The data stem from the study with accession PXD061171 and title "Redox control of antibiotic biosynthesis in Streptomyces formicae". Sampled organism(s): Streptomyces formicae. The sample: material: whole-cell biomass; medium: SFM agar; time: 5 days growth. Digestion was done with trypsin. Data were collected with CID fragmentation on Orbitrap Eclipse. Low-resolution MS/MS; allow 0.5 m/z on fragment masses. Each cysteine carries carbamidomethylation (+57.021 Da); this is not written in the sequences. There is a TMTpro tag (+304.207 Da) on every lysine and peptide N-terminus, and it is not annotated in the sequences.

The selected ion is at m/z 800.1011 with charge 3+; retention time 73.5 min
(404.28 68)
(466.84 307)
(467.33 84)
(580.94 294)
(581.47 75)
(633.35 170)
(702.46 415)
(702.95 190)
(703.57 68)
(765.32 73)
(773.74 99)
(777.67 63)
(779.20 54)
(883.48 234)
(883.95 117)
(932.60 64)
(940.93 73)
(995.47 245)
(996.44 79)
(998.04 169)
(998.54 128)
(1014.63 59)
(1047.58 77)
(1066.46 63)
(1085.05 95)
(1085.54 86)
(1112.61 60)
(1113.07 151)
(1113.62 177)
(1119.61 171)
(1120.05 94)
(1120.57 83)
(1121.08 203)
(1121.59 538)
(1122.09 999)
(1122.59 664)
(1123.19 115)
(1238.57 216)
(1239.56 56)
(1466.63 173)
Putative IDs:
1. VNDCSDAGDIDLVLKR (prob. 99%)
Elemental formula: C89[13C]14H174N24[15N]4O34S; Theoretical neutral mass: 2397.2819 Da; Explained intensity: 41%; Bonds covered: 9 of 15; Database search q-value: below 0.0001; Source protein: exo-alpha-sialidase (KY5_6912c, A0A291QJD6); Location: 79-94; Organism: Streptomyces formicae
Labelled peaks:
| m/z | ion |
|---|---|
| 404.28 | b1 |
| 466.84 | y5²⁺ |
| 580.94 | y7²⁺ |
| 633.35 | b3 |
| 702.46 | y10²⁺ or y3-H2O |
| 765.32 | a4 |
| 883.48 | y13²⁺ |
| 932.60 | y5 |
| 940.93 | y14²⁺ |
| 995.47 | b6 |
| 996.44 | b6 M+1 |
| 998.04 | y15²⁺ |
| 1047.58 | y6 |
| 1066.46 | b7 |
| 1113.07 | b15²⁺ |
| 1238.57 | b9 |
| 1239.56 | b9 M+1 |
| 1466.63 | b11 |